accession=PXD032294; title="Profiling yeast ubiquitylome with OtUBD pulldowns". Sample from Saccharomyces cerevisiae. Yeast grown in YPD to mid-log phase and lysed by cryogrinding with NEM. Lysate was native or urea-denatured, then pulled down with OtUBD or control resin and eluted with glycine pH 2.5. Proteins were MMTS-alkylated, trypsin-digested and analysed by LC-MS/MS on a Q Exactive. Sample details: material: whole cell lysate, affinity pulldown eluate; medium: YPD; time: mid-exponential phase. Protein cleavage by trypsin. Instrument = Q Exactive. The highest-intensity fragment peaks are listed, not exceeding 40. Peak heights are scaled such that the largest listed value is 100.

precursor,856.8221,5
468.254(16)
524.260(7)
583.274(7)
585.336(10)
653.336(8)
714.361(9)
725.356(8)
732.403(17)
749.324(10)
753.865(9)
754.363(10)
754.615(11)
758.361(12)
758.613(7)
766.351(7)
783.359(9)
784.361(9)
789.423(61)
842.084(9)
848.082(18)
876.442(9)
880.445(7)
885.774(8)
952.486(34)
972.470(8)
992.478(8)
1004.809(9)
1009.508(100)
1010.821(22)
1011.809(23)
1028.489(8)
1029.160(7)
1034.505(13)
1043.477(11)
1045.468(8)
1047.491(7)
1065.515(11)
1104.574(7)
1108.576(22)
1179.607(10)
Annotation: 524.26 b9-H2O^2+ | 583.27 b5-H2O | 585.34 y5 | 714.36 b6 | 732.40 y6 | 789.42 y7 | 848.08 b22^3+ | 885.77 b23^3+ | 952.49 y8 | 972.47 b25^3+ | 992.48 y9-NH3 | 1009.51 y9 | 1010.82 b26^3+ | 1034.51 b27^3+ | 1047.49 b9-H2O | 1065.52 b9 | 1108.58 y10 | 1179.61 y11
Hits:
1. EDKDILHVDIPVTRPDILHAC(+45.99)DIMEDAAVGYGFNNLPK [high]
Mods: methylthio (MMTS) blocking on C21; Formula: C188H295N49O59S3; Calculated mass: 4279.0752 Da; Precursor error: -0.2 ppm; Bonds covered: 13 of 37; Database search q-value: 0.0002; Protein: Phenylalanine--tRNA ligase beta subunit (FRS1, P15624); Position in protein: 333-370; Precursor neutral mass: 4279.074 Da; Residues whose order the peaks leave open: E1-L6, H7-D9, I10-D22, M24-E25, N34-K38